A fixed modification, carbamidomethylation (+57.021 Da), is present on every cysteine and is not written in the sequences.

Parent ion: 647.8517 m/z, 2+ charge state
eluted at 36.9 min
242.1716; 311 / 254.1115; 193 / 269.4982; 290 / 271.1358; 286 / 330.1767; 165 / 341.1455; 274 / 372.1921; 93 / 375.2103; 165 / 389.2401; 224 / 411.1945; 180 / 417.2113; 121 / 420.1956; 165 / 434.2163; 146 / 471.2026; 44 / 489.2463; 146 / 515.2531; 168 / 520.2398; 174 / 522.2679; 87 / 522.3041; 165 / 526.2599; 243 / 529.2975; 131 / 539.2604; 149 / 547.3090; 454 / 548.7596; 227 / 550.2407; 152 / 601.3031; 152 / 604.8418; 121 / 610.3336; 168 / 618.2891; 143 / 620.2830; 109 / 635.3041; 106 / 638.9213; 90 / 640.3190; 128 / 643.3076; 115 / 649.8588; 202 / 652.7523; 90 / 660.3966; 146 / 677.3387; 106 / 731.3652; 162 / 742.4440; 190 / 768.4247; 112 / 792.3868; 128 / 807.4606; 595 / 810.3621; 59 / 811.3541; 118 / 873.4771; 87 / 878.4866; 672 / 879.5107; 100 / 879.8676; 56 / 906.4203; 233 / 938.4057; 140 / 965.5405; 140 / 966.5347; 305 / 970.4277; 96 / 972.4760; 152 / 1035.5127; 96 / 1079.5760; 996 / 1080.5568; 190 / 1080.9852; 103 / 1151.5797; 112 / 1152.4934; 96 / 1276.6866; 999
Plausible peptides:
1. SKNSAFLGTEIK, 50%
2. SKNSAFLGTELK, 50%
The sequence fits with Ile and with Leu.
Measured neutral mass: 1293.689 Da
Peaks accounted for under the best match:
| m/z | ion |
|---|---|
| 330.18 | b3+ |
| 389.24 | y3+ |
| 417.21 | b4+ |
| 529.30 | y5-H2O+ |
| 547.31 | y5+ |
| 618.29 | b6-NH3+ |
| 635.30 | b6+ |
| 660.40 | y6+ |
| 731.37 | b7-NH3+ |
| 807.46 | y7+ |
| 878.49 | y8+ |
| 965.54 | y9+ |
| 1035.51 | b10+ |
| 1079.58 | y10+ |

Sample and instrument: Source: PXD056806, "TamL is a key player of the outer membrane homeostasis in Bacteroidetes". Organism: Flavobacterium johnsoniae. Cleavage enzyme: trypsin. The experiment used timsTOF Pro as its mass spectrometer.